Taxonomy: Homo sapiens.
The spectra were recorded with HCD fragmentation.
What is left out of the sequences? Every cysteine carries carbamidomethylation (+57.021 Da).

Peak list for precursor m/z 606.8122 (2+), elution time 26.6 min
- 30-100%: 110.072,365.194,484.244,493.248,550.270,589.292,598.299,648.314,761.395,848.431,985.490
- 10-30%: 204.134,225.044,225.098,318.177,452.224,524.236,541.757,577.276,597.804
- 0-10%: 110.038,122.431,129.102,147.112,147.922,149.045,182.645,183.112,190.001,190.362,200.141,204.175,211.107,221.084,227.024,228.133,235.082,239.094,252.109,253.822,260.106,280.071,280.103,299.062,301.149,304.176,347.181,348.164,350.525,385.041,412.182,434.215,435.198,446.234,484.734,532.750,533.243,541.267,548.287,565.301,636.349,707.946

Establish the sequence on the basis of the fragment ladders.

Precursor neutral mass is 1211.610 Da (m/z 606.8122, charge state 2+).

y series, C-terminal end first, starting from the mass of water plus a proton (19.018):
y1 147.112: +128.094 = K
y2 204.134: +57.022 = G
y3 318.177: +114.043 = N
y4 446.234: +128.057 = Q
y5 577.276: +131.042 = M
y6 648.314: +71.038 = A
y7 761.395: +113.081 = L/I
y8 848.431: +87.036 = S
y9 985.490: +137.059 = H
Intact peptide (MH+) less the final y ion: 227.13 = possibly A + R, or L/I + N, or Q + V (order not shown)

Start at 1.007 (a proton) and follow the b series from the N-terminus:
b2 228.133: +227.126 = possibly A + R, or L/I + N, or Q + V (order not shown)
b3 365.194: +137.061 = H
b4 452.224: +87.030 = S
b5 565.301: +113.077 = L/I
b6 636.349: +71.048 = A

Reading, N- to C-terminus: (227.126 Da)HSLAMQNGK (unresolved stretches are given as masses). Read L as L or I.

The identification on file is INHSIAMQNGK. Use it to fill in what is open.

227.126: IN, 227.127 by calculation
Calculated mass 1211.608 Da; observed 1211.610 Da.

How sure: secure, 99%
Ion assignments:
ion	m/z
y1	147.11
y2	204.13
y3	318.18
y4	446.23
y5	577.28
y6	648.31
y7	761.40
y8	848.43
y9	985.49
y9++	493.25
y10++	550.27
b2	228.13
b3	365.19
b4	452.22
b5	565.30
b6	636.35
y1-H2O	129.10
y3-NH3	301.15
y9-H2O++	484.24
y9-NH3++	484.73
y10-H2O++	541.27
y10-NH3++	541.76
b2-NH3	211.11
b3-H2O	347.18
b3-NH3	348.16
b4-H2O	434.22
b4-NH3	435.20
b5-NH3	548.29
a2	200.14
precursor-H2O++	597.80
precursor-NH3++	598.30
internal HS	225.10
internal NH	252.11
internal MQ	260.11
Imm-H	110.07